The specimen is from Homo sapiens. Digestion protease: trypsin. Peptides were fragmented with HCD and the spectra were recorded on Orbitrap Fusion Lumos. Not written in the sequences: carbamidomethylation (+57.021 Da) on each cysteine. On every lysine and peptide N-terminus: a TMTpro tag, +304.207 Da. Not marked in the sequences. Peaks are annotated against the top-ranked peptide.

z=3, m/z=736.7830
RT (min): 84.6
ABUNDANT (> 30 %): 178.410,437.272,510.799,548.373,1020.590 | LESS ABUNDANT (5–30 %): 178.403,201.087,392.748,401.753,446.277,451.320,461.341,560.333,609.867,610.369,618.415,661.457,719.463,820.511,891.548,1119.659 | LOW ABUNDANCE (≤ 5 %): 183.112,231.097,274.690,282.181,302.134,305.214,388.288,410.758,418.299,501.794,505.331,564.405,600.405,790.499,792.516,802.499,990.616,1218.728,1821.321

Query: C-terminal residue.
K, lysine.

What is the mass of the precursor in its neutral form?
From (m/z − 1.00728) × 3 we get 2207.327 Da.

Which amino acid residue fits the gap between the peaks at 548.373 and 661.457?
The match is leucine or isoleucine (L/I): gap 113.084, residue mass 113.084.

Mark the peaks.
451.320 (y1 +K), 548.373 (y2 +P), 274.690 (y2²⁺), 661.457 (y3 +I), 790.499 (y4 +E), 446.277 (y5²⁺ +T), 990.616 (y6 +V), 505.331 (b2 +SL), 618.415 (b3 +L), 719.463 (b4 +T), 820.511 (b5 +T), 891.548 (b6 +A), 1020.590 (b7 +E), 1119.659 (b8 +V), 1218.728 (b9 +V), 437.272 (y5-H2O²⁺), 600.405 (b3-H2O), 802.499 (b5-H2O), 792.516 (a5), 201.087 (int. AE), 231.097 (int. TE), 302.134 (int. TAE), 305.214 (cleaved tag)

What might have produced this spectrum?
{"SLLTTAEVVVTEIPK": "good"}

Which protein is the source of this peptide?
60 kDa heat shock protein, mitochondrial (HSPD1, P10809), residues 537 to 551.

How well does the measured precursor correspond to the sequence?
The theoretical m/z is 736.7831, which gives an error of -0.1 ppm.

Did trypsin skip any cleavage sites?
No missed sites.